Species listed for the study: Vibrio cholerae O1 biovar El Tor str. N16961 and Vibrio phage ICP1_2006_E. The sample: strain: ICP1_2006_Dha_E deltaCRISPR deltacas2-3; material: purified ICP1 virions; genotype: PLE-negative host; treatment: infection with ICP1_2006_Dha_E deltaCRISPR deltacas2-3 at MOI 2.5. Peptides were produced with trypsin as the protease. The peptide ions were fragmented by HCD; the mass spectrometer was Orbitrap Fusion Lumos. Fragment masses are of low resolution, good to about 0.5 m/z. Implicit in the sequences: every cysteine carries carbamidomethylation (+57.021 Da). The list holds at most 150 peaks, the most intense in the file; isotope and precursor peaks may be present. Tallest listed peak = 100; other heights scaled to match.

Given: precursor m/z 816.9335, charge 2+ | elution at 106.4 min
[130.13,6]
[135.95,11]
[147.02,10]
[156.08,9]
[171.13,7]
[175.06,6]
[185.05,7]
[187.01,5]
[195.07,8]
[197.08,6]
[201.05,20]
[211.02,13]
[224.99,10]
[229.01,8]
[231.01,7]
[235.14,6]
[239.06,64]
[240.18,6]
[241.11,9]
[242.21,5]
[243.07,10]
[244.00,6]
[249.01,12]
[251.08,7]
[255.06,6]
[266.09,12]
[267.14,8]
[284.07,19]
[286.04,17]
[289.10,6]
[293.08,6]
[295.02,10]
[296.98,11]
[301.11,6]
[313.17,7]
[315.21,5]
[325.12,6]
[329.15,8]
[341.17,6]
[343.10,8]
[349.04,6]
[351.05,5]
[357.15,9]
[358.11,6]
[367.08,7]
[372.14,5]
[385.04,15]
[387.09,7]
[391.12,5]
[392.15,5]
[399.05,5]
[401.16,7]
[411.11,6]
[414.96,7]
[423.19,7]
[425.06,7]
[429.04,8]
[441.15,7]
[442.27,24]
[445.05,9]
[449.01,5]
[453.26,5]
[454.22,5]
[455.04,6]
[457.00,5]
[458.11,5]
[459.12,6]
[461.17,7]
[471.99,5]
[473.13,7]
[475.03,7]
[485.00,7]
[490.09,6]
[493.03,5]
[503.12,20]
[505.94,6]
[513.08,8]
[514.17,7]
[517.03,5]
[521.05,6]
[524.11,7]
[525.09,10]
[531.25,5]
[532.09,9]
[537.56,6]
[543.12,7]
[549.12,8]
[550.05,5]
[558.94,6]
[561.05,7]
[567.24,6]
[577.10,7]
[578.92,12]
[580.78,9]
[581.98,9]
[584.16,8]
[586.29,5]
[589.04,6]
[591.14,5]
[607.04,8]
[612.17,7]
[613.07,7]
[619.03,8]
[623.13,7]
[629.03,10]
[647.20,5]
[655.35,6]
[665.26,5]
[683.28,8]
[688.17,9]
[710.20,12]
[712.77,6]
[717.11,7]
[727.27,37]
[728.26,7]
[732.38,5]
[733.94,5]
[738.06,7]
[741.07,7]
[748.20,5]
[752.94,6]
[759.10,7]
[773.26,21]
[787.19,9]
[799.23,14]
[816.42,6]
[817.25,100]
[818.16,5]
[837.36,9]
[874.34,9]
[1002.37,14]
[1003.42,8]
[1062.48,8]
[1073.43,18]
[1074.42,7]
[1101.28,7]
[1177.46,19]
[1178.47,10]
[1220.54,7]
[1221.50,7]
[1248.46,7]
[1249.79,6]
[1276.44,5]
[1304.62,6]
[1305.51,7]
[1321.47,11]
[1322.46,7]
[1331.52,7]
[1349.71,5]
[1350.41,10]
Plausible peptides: {"RLGDAVDFQVFTHK": "firm"}
Formula: C74H113N21O21; Theoretical neutral mass: 1631.8420 Da; Mass error: +6.4 ppm; Matched intensity: 13%; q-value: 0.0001; Measured neutral mass: 1631.852 Da
Peak identities: 147.02: y1, 266.09: y2-H2O, 284.07: y2, 367.08: y3-H2O, 385.04: y3, 425.06: b4-NH3, 442.27: b4, 612.17: b6, 727.27: b7, 728.26: b7 isotope, 874.34: b8, 1002.37: b9, 1248.46: b11